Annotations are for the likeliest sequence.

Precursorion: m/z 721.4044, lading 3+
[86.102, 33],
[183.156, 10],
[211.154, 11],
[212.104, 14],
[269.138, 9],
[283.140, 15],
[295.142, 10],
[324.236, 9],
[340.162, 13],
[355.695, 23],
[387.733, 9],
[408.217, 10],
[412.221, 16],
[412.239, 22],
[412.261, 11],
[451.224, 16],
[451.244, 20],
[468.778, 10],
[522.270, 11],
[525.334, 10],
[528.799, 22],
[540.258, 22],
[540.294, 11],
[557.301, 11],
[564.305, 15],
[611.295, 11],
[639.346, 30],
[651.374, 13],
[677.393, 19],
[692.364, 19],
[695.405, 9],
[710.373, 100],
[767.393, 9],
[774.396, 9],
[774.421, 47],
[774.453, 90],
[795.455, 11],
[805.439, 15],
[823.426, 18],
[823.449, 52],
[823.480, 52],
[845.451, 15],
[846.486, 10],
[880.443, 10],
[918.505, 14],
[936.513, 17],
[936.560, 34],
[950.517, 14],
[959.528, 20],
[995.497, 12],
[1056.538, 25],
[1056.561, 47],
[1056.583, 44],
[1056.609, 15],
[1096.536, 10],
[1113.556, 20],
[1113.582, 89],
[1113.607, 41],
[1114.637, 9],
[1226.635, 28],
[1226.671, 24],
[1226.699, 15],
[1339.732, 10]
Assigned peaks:
internal PN	212.104
internal PNA	283.140
b4-H2O	295.142
internal GPNA	340.162
y6(2+)	387.733
b5	412.221
y3	451.224
b7-H2O	522.270
y9(2+)	528.799
b7	540.294
y10(2+)	557.301
y4	564.305
b8	639.346
y5	677.393
b9-H2O	692.364
b9	710.373
y6	774.453
b10-H2O	805.439
b10	823.480
b11-H2O	918.505
b11	936.560
y8	959.528
y9	1056.583
y10-NH3	1096.536
y10	1113.607
y11	1226.699
y12	1339.732
Peptide: PTGGVGAVALLIGPNAPLIFER
Probability correct: 90%
Modified residues: none | Calculated mass: 2161.2259 Da | Precursor error: -16.0 ppm | Intensity explained: 49% | Observed mass: 2161.191 Da

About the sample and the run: Origin (species): Homo sapiens. The sample: strain: induced pluripotent stem cell line 606A1, passage 46; material: cell lysate. Protease for the digest: trypsin. The peptides were measured on TripleTOF 5600.